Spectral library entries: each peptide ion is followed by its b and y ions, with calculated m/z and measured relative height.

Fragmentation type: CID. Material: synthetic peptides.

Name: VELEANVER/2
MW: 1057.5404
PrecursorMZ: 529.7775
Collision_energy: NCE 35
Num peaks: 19
175.119 9 y1
229.118 13 b2
259.140 17 y4++
294.659 2 y5++
304.162 7 y2
342.202 3 b3
359.180 5 y6++
403.230 21 y3
415.722 17 y7++
471.245 16 b4
480.243 10 y8++
517.273 9 y4
542.282 1 b5
588.310 100 y5
656.325 5 b6
717.353 1 y6
755.393 4 b7
830.437 8 y7
884.436 5 b8

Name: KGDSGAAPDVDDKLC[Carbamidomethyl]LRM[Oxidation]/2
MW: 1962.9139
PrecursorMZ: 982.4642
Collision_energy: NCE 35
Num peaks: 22
516.241 12 b6
587.278 62 b7
595.269 12 y4
689.329 12 y11++
708.353 12 y5
799.358 75 b9
832.393 81 y15++
836.448 88 y6
889.906 25 y16++
898.427 12 b10
899.941 56 b17++
918.417 75 y17++
951.475 88 y7
1013.453 75 b11
1066.502 19 y8
1128.480 100 b12
1165.570 56 y9
1256.575 6 b13
1369.659 6 b14
1377.650 94 y11
1448.687 19 y12
1663.778 12 y15

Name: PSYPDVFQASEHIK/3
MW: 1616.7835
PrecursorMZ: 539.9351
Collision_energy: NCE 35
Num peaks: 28
185.092 8 b2
260.197 5 y2
307.169 4 y5++
342.687 10 y6++
348.155 8 b3
397.256 25 y3
406.717 12 y7++
445.208 4 b4
480.251 21 y8++
526.298 10 y4
529.785 21 y9++
560.235 23 b5
587.299 4 y10++
613.330 58 y5
635.825 74 y11++
659.304 100 b6
679.804 26 b12++
684.367 89 y6
717.357 76 y12++
736.346 26 b13++
760.873 36 y13++
806.372 20 b7
812.426 35 y7
934.430 9 b8
959.495 8 y8
1005.468 2 b9
1058.563 1 y9
1221.542 1 b11

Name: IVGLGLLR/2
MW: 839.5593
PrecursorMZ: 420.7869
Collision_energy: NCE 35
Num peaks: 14
175.119 1 y1
213.160 41 b2
270.181 6 b3
288.203 3 y2
364.245 2 y7++
383.265 13 b4
401.287 3 y3
440.287 2 b5
458.309 32 y4
553.371 2 b6
571.393 4 y5
628.414 100 y6
666.455 1 b7
727.482 6 y7

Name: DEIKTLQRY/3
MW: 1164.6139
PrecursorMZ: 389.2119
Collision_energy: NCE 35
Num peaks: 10
182.081 1 y1
245.077 17 b2
338.182 1 y2
340.690 4 y5++
358.161 3 b3
404.737 12 y6++
461.279 100 y7++
466.241 12 y3
525.801 2 y8++
680.373 2 y5

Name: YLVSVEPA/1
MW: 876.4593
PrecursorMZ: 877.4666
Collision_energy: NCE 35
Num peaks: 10
277.155 2 b2
316.150 4 y3
376.223 4 b3
415.219 4 y4
463.255 5 b4
502.251 4 y5
562.324 13 b5
601.319 5 y6
691.366 100 b6
788.419 6 b7

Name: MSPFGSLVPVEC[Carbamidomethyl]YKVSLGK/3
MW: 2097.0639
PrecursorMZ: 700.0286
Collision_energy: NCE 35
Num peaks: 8
640.339 23 y11++
689.874 15 y12++
789.932 15 y14++
818.442 46 y15++
819.407 23 b8
891.977 23 y16++
940.503 100 y17++
984.019 23 y18++

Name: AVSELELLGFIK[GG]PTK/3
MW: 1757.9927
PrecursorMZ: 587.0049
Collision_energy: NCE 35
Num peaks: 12
171.113 1 b2
345.213 5 y3
350.721 1 y5++
424.255 2 y6++
452.766 3 y7++
509.308 1 y8++
630.372 2 y10++
686.914 3 y11++
700.435 2 y5
751.435 1 y12++
794.951 100 y13++
904.525 2 y7